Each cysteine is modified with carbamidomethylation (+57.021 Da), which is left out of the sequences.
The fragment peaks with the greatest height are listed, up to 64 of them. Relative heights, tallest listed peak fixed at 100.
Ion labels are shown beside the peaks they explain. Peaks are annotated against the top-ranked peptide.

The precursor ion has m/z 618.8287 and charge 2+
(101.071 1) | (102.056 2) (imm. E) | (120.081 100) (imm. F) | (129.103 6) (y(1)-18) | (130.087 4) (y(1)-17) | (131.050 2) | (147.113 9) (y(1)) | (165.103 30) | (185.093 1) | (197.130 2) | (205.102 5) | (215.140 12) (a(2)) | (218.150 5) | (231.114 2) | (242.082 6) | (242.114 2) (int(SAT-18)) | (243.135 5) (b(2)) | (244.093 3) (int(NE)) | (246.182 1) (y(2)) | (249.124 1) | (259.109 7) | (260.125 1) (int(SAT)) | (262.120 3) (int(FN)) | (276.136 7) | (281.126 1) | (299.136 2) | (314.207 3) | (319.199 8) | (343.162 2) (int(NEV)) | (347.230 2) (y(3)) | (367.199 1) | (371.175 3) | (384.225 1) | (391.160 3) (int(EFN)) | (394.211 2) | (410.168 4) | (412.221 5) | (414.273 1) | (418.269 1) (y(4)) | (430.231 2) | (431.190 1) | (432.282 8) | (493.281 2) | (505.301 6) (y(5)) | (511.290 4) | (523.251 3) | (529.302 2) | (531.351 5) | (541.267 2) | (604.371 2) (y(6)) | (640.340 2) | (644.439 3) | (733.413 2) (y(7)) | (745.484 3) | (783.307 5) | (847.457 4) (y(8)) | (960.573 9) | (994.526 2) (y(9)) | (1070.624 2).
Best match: IEFNEVSATVK (very strong, 99%)
Mods: none
Chemical formula: C55H89N13O19
Precursor mass error: +2.5 ppm
Matched intensity: 53%
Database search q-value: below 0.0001
Neutral mass: 1235.643 Da
Stretches of unproven order: I1-E2
Another precursor seems to contribute: FQGGTTLVLTAK [z=2] - 218.150 y(2), 276.136 b(2), 319.199 y(3), 432.282 y(4), 531.351 y(5), 644.439 y(6), 745.484 y(7), 960.573 y(10)

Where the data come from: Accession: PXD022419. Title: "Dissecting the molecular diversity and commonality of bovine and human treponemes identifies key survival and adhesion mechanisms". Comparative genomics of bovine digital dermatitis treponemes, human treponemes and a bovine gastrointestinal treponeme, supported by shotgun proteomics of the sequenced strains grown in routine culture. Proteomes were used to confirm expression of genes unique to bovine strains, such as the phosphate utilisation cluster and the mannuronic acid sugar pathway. Experimental condition: material: cell pellet. Digestion of the proteins employed trypsin. The experiment used Q Exactive as its mass spectrometer.